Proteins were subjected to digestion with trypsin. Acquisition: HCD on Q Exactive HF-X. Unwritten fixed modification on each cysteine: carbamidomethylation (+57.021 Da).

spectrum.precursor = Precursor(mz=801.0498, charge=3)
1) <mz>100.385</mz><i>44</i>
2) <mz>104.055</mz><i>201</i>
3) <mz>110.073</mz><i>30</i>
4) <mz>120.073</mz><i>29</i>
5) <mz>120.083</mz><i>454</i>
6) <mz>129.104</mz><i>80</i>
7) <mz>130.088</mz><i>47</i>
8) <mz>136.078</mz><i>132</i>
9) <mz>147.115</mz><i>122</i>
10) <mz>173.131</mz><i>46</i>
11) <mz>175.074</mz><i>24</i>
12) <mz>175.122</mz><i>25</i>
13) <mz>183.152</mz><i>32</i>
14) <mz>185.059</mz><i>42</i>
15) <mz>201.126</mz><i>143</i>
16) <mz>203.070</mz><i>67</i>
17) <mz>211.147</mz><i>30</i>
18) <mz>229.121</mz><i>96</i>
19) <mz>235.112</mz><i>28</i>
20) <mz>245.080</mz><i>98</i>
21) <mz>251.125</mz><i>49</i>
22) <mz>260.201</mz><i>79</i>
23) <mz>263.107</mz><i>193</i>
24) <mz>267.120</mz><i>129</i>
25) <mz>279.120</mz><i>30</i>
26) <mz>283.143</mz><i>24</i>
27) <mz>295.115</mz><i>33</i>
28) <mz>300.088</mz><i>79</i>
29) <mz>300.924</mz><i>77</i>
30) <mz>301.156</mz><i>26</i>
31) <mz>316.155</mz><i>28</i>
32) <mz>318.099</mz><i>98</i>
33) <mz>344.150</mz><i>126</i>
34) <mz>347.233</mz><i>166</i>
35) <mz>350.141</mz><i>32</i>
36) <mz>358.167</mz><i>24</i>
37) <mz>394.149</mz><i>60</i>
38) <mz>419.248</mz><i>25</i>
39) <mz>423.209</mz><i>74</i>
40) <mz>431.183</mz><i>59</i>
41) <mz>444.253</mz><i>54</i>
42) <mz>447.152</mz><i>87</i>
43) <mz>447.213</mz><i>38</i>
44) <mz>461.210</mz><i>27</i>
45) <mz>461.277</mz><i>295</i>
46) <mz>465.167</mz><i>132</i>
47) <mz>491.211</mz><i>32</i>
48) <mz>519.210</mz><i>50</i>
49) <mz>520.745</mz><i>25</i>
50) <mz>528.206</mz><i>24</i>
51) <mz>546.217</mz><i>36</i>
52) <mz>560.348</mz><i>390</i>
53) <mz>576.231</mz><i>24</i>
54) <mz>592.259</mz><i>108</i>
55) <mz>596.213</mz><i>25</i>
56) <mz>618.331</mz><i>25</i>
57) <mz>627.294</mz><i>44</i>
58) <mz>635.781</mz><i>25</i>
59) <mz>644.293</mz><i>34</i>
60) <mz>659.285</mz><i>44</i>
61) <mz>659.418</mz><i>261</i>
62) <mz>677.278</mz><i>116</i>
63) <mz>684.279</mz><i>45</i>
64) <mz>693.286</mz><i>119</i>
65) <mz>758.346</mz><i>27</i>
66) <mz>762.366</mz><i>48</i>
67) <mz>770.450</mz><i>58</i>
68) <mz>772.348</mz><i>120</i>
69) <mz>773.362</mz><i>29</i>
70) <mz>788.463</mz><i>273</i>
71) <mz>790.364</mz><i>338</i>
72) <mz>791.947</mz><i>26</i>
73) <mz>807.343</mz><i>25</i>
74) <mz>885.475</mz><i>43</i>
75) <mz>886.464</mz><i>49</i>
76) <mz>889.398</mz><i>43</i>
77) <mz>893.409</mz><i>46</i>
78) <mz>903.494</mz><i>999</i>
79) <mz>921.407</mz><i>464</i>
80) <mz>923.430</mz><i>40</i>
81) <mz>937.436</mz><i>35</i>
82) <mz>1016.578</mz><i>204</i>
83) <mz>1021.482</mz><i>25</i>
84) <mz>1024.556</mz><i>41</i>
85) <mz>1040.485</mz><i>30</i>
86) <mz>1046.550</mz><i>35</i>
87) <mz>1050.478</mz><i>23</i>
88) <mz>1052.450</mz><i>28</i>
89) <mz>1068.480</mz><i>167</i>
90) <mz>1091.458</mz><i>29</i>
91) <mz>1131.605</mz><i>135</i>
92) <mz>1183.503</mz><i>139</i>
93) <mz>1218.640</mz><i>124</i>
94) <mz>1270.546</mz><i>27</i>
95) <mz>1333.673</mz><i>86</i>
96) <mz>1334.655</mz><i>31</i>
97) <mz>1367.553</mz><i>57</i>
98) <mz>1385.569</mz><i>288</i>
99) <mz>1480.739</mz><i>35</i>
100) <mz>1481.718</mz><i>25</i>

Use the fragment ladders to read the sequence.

A precursor at m/z 801.0498 with charge 3+ means a neutral mass of 2400.128 Da.

y series, C-terminal end first, starting from the mass of water plus a proton (19.018):
y1 147.115: +128.097 = K
y2 260.201: +113.086 = L/I
y3 347.233: +87.032 = S
y4 461.277: +114.044 = N
y5 560.348: +99.071 = V
y6 659.418: +99.070 = V
y7 788.463: +129.045 = E
y8 903.494: +115.031 = D
y9 1016.578: +113.084 = L/I
y10 1131.605: +115.027 = D
y11 1218.640: +87.035 = S
y12 1333.673: +115.033 = D
y13 1480.739: +147.066 = F
Difference between MH+ and the last y ion: 920.40 = an unresolved gap

Stepping through the b ions from the N-terminus, beginning from a proton (1.007):
b2 295.115: +294.108 = maybe F + M(+15.99), or M + Y; order not shown
b4 519.210: +224.095 = maybe H + S; order not shown
b5 576.231: +57.021 = G
b6 677.278: +101.047 = T
b7 790.364: +113.086 = L/I
b8 921.407: +131.043 = M
b9 1068.480: +147.073 = F
b10 1183.503: +115.023 = D
b11 1270.546: +87.043 = S
b12 1385.569: +115.023 = D

That gives <gap 294.108><gap 224.095>GTLMFDSDLDEVVNSLK; these steps do not settle the rest. Each L may be isoleucine.

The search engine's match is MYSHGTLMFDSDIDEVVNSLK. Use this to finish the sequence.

The gap of 294.108 is MY, calculated 294.104.
The gap of 224.095 is SH, calculated 224.091.
Its calculated mass is 2400.098 Da, and the precursor gives 2400.128.

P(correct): 0.99
Ion assignments:
  104.055 M immonium
  110.073 H immonium
  120.083 F immonium
  129.104 y1-H2O
  130.088 y1-NH3
  136.078 Y immonium
  147.115 y1
  173.131 int SL-CO
  175.074 int DS-CO
  185.059 int DS-H2O
  201.126 int SL
  203.070 int DS
  229.121 int DI
  235.112 int FD-CO
  245.080 int DE
  251.125 int MF-CO
  260.201 y2
  263.107 int FD
  267.120 a2
  279.120 int MF
  283.143 int VNS-H2O
  295.115 b2
  300.088 int DSD-H2O
  301.156 int VNS
  316.155 int SDI
  318.099 int DSD
  344.150 int DID
  347.233 y3
  350.141 int FDS
  358.167 int IDE
  394.149 int MFD
  431.183 int DSDI
  444.253 y4-NH3
  461.210 b8++
  461.277 y4
  465.167 int FDSD
  491.211 a4
  519.210 b4
  560.348 y5
  576.231 b5
  592.259 b10++
  635.781 b11++
  659.418 y6
  677.278 b6
  684.279 b12-H2O++
  693.286 b12++
  762.366 a7
  770.450 y7-H2O
  772.348 b7-H2O
  788.463 y7
  790.364 b7
  807.343 b14++
  885.475 y8-H2O
  886.464 y8-NH3
  893.409 a8
  903.494 y8
  921.407 b8
  1016.578 y9
  1040.485 a9
  1050.478 b9-H2O
  1068.480 b9
  1131.605 y10
  1183.503 b10
  1218.640 y11
  1270.546 b11
  1333.673 y12
  1367.553 b12-H2O
  1385.569 b12
  1480.739 y13